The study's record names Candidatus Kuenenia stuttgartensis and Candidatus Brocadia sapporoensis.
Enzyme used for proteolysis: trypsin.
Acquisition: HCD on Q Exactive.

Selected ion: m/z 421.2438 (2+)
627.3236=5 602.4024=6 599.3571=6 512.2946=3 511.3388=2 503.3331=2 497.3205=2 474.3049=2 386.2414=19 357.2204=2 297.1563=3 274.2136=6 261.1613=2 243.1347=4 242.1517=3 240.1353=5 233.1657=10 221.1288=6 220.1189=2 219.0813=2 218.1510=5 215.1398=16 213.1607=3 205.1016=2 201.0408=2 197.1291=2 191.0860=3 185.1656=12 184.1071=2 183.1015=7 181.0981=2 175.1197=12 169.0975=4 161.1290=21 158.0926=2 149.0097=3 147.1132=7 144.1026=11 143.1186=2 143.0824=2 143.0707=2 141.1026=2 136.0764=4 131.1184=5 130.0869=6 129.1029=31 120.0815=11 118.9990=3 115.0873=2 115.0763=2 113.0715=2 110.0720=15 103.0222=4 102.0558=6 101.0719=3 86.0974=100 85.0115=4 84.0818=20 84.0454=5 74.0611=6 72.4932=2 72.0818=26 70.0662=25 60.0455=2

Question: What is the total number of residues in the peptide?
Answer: 9 residues.

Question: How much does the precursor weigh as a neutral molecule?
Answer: Take the m/z, subtract 1.00728, multiply what remains by 2, and you get 840.473 Da.

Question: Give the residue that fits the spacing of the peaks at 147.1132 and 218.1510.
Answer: Difference 71.0378, in line with alanine (A) (residue mass 71.0371).

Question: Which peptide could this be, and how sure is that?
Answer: LEGGVPAAK [highly likely]

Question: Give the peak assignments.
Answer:
70.0662	imm(P)
72.0818	imm(V)
84.0454	imm(E-H2O)
84.0818	imm(K-NH3)
86.0974	imm(L/I)
102.0558	imm(E)
115.0873	int(AA-CO)
129.1029	y1-H2O
130.0869	y1-NH3
141.1026	int(PA-CO)
143.0824	int(AA)
147.1132	y1
169.0975	int(PA)
197.1291	int(VP)
215.1398	a2
218.1510	y2
240.1353	int(PAA)
243.1347	b2
386.2414	y4
599.3571	y7

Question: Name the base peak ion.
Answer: The ion imm(L/I) gives the peak at m/z 86.0974; it corresponds to the immonium ion of leucine or isoleucine.

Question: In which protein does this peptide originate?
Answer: Rhamnogalacturonan lyase domain-containing protein (kustd1713, Q1PZE4, Kuenenia stuttgartiensis), residues 55 to 63; it is shared, with other genes numbering 1.